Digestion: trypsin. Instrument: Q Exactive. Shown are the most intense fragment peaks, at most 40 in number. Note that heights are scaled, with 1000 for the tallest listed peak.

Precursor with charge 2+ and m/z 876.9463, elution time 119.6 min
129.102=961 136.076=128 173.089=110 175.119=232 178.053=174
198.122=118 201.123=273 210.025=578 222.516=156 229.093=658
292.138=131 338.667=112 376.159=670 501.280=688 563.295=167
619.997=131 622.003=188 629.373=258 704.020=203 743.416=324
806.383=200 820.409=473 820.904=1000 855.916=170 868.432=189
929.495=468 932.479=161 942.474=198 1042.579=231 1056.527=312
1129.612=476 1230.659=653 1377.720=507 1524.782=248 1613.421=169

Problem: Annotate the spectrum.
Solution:
mz,ion
501.280,y(4)
376.159,b(3)
229.093,b(2)
1230.659,y(10)
1377.720,y(11)
1129.612,y(9)
929.495,y(7)
743.416,y(6)
201.123,int. SL
629.373,y(5)
175.119,y(1)
1042.579,y(8)
806.383,b(7)-H2O
868.432,prec-NH3^2

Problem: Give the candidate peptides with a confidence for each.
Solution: NNFFTSLWNKPQTR, probability 0.99